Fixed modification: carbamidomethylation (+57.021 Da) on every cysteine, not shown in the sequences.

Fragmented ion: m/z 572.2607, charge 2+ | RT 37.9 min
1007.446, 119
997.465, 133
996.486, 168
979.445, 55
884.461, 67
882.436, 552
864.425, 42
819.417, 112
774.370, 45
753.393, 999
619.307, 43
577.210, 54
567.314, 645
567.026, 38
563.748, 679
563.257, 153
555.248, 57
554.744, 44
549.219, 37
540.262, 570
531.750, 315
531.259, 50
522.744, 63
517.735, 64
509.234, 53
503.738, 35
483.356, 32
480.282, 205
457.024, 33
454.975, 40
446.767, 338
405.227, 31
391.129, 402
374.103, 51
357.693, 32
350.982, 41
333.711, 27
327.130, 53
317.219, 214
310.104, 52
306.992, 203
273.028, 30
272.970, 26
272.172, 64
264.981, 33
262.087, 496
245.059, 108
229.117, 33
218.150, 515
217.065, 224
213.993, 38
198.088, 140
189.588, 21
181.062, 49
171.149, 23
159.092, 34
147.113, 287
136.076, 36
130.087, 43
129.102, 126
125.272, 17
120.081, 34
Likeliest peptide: M[+15.9949]NEWSYVAK
Confidence: 99%
Also possible: none close
Chemical formula: C51H74N12O16S | Monoisotopic mass: 1142.5066 Da | Taxon: Homo sapiens
Fragment assignments: 147.113 y1+, 218.150 y2+, 317.219 y3+, 480.282 y4+, 567.314 y5+, 753.393 y6+, 882.436 y7+, 996.486 y8+, 262.087 b2+, 391.129 b3+, 577.210 b4+, 129.102 y1-H2O+, 130.087 y1-NH3+, 864.425 y7-H2O+, 979.445 y8-NH3+, 198.088 b2-CH4SO+, 245.059 b2-NH3+, 327.130 b3-CH4SO+, 374.103 b3-NH3+, 540.262 prec-CH4SO++, 563.257 prec-H2O++, 563.748 prec-NH3++, 136.076 Imm-Y, 159.092 Imm-W

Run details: Taxonomy: Homo sapiens. Digestion enzyme: trypsin. Ion dissociation was performed by HCD.